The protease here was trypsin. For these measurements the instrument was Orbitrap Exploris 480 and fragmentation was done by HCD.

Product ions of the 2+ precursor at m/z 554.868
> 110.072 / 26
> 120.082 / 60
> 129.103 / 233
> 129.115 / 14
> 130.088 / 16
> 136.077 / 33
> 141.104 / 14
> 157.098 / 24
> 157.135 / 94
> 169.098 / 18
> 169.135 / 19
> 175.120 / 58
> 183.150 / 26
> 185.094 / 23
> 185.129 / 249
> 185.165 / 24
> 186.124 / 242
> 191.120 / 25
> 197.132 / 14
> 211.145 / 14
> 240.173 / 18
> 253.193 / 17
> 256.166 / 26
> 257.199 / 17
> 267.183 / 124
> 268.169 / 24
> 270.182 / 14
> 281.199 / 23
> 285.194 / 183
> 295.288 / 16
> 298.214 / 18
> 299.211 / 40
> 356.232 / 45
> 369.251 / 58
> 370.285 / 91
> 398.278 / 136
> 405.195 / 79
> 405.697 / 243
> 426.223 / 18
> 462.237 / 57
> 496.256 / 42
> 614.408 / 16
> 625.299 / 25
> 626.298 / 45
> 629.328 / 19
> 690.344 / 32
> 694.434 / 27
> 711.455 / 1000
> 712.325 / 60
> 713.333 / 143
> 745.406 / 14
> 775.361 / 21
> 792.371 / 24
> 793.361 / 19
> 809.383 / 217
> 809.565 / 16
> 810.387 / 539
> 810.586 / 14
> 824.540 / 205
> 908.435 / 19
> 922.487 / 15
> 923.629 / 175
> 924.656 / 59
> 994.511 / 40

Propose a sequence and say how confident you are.
1. GKVIPVINLR	almost certain

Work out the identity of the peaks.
{"175.12": "y1", "614.41": "y5", "711.46": "y6", "356.23": "y6^2", "824.54": "y7", "186.12": "b2", "285.19": "b3", "398.28": "b4", "694.43": "y6-NH3", "169.10": "b2-NH3", "267.18": "b3-H2O", "268.17": "b3-NH3", "257.20": "a3", "370.29": "a4", "129.12": "immonium R"}
Further peaks fit a co-eluting peptide: LALPSEASYR/2 at m/z 553.80, with b2 185.13, b3 298.21, y4 496.26, y5 625.30, y7 809.38